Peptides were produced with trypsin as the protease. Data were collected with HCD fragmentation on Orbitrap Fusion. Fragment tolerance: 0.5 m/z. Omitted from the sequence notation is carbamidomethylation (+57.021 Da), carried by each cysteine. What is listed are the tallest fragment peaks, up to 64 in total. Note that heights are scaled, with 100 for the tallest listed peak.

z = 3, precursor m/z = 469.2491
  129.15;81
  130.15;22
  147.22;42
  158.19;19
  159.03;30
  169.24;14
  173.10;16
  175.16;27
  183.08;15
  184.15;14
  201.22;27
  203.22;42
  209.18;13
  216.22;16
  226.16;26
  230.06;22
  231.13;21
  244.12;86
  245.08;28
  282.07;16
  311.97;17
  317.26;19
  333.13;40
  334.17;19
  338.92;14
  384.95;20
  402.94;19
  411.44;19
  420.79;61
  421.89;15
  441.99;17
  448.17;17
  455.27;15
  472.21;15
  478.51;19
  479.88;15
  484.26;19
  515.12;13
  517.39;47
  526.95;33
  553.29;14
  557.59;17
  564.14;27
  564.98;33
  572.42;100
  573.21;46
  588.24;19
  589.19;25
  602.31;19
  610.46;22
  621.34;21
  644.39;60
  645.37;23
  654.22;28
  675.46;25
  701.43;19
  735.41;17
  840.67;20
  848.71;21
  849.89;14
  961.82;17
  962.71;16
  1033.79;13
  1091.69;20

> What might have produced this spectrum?
VSKSEAESAAIWK - firm

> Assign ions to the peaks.
129.15 -> y1-18 | 147.22 -> y1 | 158.19 -> b3^2 | 159.03 -> imm(W) | 169.24 -> b2-18 | 333.13 -> y2 | 402.94 -> y7^2 | 517.39 -> y4 | 588.24 -> y5 | 602.31 -> b6 | 610.46 -> y11^2 | 654.22 -> y12^2 | 675.46 -> y6 | 1091.69 -> y10

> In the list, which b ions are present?
b3 and b6.

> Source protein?
FAD-binding protein (KEC54_04615, A0AAX3WHC2), residues 321 to 333 (shared; other genes: 2).

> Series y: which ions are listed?
y1, y2, y4, y5, y6, y7, y10, y11 and y12.

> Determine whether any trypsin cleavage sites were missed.
1 missed: after K3.